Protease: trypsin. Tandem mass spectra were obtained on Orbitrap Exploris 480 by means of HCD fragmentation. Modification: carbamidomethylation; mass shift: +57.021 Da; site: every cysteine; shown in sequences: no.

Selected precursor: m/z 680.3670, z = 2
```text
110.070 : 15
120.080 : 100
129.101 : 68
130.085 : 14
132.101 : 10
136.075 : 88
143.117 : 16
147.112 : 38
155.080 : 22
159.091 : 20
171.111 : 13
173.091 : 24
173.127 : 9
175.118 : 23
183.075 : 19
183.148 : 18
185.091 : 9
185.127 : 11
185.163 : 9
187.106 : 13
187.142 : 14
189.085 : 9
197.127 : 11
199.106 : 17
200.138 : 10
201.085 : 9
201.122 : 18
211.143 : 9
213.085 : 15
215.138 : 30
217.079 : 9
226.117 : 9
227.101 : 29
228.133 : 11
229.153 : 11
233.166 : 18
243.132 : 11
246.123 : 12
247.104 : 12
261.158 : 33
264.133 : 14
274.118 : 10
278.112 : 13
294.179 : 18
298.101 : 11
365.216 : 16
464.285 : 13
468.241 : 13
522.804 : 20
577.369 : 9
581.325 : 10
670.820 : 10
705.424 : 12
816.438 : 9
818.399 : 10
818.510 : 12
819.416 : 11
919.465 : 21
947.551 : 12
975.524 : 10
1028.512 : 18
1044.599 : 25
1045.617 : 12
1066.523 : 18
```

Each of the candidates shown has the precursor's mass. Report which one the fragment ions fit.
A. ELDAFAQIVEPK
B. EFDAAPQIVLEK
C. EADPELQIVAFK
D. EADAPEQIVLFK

(C)
Matched b and y fragment ions: 2 for A, 1 for B, 12 for C and 6 for D.

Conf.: 90%
Ion assignments: Imm-F = 120.080 | y1-H2O = 129.101 | y1-NH3 = 130.085 | y1 = 147.112 | a2 = 173.091 | b2-H2O = 183.075 | b2 = 201.085 | y2 = 294.179 | b3-H2O = 298.101 | y3 = 365.216 | y4 = 464.285 | int. PELQ = 468.241 | y9^2+ = 522.804 | y5 = 577.369 | int. PELQI = 581.325 | y6 = 705.424 | y7 = 818.510 | y8 = 947.551 | y9 = 1044.599 | b10 = 1066.523